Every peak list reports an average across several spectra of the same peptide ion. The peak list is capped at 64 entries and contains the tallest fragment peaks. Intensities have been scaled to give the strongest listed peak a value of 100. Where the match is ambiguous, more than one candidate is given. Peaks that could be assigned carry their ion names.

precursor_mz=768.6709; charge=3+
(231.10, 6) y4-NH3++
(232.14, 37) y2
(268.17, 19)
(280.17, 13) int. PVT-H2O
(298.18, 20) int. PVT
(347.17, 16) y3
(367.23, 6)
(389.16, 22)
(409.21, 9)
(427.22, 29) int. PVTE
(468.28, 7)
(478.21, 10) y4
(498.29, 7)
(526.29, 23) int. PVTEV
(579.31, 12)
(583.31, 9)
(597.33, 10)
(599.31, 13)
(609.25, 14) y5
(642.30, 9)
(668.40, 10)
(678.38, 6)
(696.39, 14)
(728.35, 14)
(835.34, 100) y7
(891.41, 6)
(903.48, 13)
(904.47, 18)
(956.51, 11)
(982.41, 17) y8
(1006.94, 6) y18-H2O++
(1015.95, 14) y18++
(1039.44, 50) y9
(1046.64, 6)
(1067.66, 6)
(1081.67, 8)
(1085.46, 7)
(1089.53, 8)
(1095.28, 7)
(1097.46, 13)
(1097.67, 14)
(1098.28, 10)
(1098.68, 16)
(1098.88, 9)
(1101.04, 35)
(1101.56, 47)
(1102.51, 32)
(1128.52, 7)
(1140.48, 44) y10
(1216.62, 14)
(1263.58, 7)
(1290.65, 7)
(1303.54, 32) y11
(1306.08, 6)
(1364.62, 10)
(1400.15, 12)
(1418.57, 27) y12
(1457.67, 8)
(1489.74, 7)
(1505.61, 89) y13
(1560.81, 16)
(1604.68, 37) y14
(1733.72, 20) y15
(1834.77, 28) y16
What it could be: {"C[+57.0215]LPVTEVSDYTGFPEMMDGR": "secure"}
Modified residues: carbamidomethylation on C1 | Molecular formula: C98H150N24O34S3 | Calculated monoisotopic mass: 2302.9908 Da | Share of listed intensity explained: 55% | Order not fixed by the main ion series: C1-L2, P3-V4, P14-E15, G19-R20

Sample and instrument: Sample origin: Escherichia coli. Fragmentation was carried out by HCD.